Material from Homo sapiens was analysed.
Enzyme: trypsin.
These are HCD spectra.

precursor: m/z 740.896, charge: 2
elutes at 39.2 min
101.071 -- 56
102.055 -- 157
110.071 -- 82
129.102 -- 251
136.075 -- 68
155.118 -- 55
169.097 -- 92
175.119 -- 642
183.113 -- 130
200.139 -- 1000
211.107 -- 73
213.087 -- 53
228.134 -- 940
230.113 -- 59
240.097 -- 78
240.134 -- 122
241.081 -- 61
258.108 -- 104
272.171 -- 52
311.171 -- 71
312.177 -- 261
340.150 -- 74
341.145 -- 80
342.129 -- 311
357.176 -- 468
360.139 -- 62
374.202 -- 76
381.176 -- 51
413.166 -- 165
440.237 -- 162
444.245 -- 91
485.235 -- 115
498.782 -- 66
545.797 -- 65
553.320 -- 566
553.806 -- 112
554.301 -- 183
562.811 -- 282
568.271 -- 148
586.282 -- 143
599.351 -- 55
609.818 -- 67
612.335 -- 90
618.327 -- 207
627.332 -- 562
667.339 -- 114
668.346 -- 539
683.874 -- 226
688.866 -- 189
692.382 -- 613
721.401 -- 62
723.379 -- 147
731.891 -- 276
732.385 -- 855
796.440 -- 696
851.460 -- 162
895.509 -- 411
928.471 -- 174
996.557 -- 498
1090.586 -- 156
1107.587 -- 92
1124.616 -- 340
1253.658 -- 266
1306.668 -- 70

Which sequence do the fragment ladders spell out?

The precursor ion at m/z 740.896 carries charge 2+, so its neutral mass is 1479.777 Da.

The y ladder begins at 19.018 (water plus a proton) and is read from the C-terminus:
y1 175.119: +156.101 = R
y2 312.177: +137.058 = H
y3 440.237: +128.060 = Q
y4 553.320: +113.083 = L/I
y5 668.346: +115.026 = D
y6 796.440: +128.094 = K
y7 895.509: +99.069 = V
y8 996.557: +101.048 = T
y9 1124.616: +128.059 = Q
y10 1253.658: +129.042 = E
From the final y ion to the whole peptide (MH+): 227.13 = a gap that may be A + R, or L/I + N, or Q + V (this step gives no order)

Starting from a proton (1.007), the b series reads from the N-terminus:
b2 228.134: +227.127 = a gap that may be A + R, or L/I + N, or Q + V (this step gives no order)
b3 357.176: +129.042 = E
b4 485.235: +128.059 = Q
b5 586.282: +101.047 = T
b? 928.471: +342.189 = a gap that may be R + W (this step gives no order)
b? 1306.668: +378.197 = an unassigned stretch
Difference between MH+ less water and the last b ion: 156.11 = R

Partial sequence: <227.127>EQTVKDLQHR. Read L as L or I.

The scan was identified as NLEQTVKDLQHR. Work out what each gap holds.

The gap of 227.127 is NL, calculated 227.127.
Total: 1479.779 Da calculated, 1479.777 Da from the precursor.

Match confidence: near certain, 99%
Peak assignments: 175.12 (y1+), 312.18 (y2+), 440.24 (y3+), 553.32 (y4+), 668.35 (y5+), 796.44 (y6+), 895.51 (y7+), 996.56 (y8+), 498.78 (y8++), 1124.62 (y9+), 562.81 (y9++), 1253.66 (y10+), 627.33 (y10++), 683.87 (y11++), 228.13 (b2+), 357.18 (b3+), 485.24 (b4+), 586.28 (b5+), 928.47 (b8+), 1306.67 (b11+), 1107.59 (y9-NH3+), 553.81 (y9-H2O++), 554.30 (y9-NH3++), 618.33 (y10-H2O++), 211.11 (b2-NH3+), 340.15 (b3-NH3+), 568.27 (b5-H2O+), 667.34 (b6-H2O+), 200.14 (a2+), 731.89 (p-H2O++), 732.39 (p-NH3++), 230.11 (internal QT), 240.10 (internal EQ-H2O), 258.11 (internal EQ), 444.25 (internal TVKD), 101.07 (imm Q), 102.06 (imm E), 110.07 (imm H)